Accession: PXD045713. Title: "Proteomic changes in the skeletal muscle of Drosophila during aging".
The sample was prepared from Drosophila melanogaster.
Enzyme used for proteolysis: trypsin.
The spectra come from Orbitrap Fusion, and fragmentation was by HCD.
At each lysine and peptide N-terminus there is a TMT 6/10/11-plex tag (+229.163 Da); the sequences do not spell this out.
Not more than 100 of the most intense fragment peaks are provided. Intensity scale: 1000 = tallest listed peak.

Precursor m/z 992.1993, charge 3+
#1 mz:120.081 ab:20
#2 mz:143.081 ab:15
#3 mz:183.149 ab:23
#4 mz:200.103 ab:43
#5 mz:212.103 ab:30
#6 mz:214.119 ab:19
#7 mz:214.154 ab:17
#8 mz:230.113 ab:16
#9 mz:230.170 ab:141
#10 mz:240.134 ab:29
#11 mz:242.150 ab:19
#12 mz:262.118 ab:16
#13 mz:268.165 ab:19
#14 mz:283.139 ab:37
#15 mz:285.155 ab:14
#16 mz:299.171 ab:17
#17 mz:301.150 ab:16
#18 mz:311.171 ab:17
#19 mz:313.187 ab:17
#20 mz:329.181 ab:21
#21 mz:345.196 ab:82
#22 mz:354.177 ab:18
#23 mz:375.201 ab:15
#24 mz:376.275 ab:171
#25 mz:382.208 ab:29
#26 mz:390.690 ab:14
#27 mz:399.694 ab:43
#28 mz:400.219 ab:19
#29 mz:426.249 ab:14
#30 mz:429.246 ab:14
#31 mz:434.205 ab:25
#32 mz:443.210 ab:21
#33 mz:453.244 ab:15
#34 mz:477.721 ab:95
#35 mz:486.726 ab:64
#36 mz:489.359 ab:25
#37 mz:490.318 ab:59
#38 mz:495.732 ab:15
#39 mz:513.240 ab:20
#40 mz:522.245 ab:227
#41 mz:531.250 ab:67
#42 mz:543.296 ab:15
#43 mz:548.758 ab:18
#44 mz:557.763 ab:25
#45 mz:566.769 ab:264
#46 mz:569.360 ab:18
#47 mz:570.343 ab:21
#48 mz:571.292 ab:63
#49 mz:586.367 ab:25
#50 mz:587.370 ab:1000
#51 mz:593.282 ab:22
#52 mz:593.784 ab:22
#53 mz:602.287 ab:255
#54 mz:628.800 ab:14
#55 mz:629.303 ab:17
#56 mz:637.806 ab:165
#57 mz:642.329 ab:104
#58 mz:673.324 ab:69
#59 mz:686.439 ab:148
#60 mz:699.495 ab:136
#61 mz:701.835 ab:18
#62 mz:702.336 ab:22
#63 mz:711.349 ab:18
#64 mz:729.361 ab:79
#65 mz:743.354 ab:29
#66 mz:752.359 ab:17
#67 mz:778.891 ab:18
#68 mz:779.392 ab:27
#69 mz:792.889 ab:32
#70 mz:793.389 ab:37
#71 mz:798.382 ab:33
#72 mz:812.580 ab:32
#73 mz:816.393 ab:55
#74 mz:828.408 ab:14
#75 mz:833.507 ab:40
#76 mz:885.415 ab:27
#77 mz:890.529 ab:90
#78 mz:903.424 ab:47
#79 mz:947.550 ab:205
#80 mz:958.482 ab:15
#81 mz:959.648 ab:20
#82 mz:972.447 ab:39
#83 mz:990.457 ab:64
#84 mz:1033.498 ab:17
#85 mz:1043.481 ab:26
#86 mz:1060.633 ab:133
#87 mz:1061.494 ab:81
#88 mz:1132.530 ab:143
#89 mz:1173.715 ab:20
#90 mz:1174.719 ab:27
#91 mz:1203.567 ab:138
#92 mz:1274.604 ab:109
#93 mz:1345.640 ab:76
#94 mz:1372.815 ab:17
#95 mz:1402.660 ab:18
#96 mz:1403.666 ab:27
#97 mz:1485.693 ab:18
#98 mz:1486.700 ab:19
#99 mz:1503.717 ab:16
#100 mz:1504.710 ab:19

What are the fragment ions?
376.28	y1
490.32	y2
587.37	y3
686.44	y4
833.51	y5
890.53	y6
947.55	y7
1060.63	y8
1173.72	y9
1372.82	y11
345.20	b1
571.29	b3
642.33	b4
729.36	b5
816.39	b6
903.42	b7
990.46	b8
1061.49	b9
1132.53	b10
1203.57	b11
1274.60	b12
1345.64	b13
1402.66	b14
1503.72	b15
569.36	y3-H2O
570.34	y3-NH3
711.35	b5-H2O
798.38	b6-H2O
885.42	b7-H2O
972.45	b8-H2O
1043.48	b9-H2O
1485.69	b15-H2O
543.30	a3
1033.50	a9
143.08	int. AA
200.10	int. AQ
212.10	int. PN
214.12	int. AAA
214.15	int. QI-CO
230.11	int. SAA
242.15	int. QI
262.12	int. GGF
285.16	int. AAAA
299.17	int. VAQ
301.15	int. SAAA
311.17	int. VPN
313.19	int. AQI
329.18	int. AGTV
375.20	int. LGGF
400.22	int. TVAQ
120.08	imm(F)
230.17	whole tag
1174.72	y9 isotope
1403.67	b14 isotope
1486.70	b15-H2O isotope
1504.71	b15 isotope

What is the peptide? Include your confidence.
DPEASSSSAAAAAGTVAQILGGFVPNK
Estimated confidence: near certain

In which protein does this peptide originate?
ATP-dependent RNA helicase DHX15 homolog (Dhx15, Q7K3M5), residues 19 to 45.

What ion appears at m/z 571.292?
m/z 571.292 is labelled b3, which refers to the first 3 residues (DPE), charge 1+.

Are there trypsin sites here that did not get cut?
Zero missed sites.